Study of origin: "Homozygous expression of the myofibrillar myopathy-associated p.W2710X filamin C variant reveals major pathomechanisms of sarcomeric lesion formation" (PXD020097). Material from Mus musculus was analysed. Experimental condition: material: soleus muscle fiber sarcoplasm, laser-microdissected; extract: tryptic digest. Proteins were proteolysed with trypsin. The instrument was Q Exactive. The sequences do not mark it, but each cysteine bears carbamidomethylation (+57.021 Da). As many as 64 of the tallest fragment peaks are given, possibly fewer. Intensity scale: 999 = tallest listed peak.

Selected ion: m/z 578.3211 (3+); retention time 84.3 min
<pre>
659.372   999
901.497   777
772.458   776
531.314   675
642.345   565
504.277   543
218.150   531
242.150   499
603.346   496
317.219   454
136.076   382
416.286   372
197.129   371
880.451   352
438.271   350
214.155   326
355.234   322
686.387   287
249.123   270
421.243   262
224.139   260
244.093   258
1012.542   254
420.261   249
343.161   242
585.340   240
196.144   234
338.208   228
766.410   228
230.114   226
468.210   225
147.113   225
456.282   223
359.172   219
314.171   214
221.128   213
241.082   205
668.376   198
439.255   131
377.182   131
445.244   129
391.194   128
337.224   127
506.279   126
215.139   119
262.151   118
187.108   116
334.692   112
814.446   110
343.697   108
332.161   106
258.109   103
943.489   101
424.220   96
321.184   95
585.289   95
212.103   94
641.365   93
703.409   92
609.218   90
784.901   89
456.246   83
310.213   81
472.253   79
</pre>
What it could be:
  QLITFTQELQDVVAK [confident, 99%]
Mods: none; Formula: C78H129N19O25; Monoisotopic mass: 1731.9407 Da; Precursor mass error: +0.4 ppm; Bonds covered: 12 of 14; Protein match: Titin (Ttn, A2ASS6); Residues: 2178-2192; Protein's organism: Mus musculus; Neutral mass: 1731.941 Da; Stretches of unproven order: Q1-L2, T6-Q7
What each peak is: y1 at 147.113, int IT-H2O at 197.129, int TQ-H2O at 212.103, a2 at 214.155, int IT at 215.139, y2 at 218.150, int TF-CO at 221.128, b2-H2O at 224.139, int TQ at 230.114, b2 at 242.150, int QD at 244.093, int TF at 249.123, int QE at 258.109, int DVV at 314.171, y3 at 317.219, y6-H2O(2+) at 321.184, b3-H2O at 337.224, b3-NH3 at 338.208, int QDV at 343.161, b3 at 355.234, int FTQ-H2O at 359.172, int FTQ at 377.182, y4 at 416.286, b4-H2O at 438.271, b4-NH3 at 439.255, int LQDV at 456.246, b4 at 456.282, y9-H2O(2+) at 506.279, y5 at 531.314, b5-H2O at 585.340, b5 at 603.346, y6-H2O at 641.365, y6-NH3 at 642.345, y6 at 659.372, b6-H2O at 686.387, y7 at 772.458, b7-H2O at 814.446, y8 at 901.497, b8-H2O at 943.489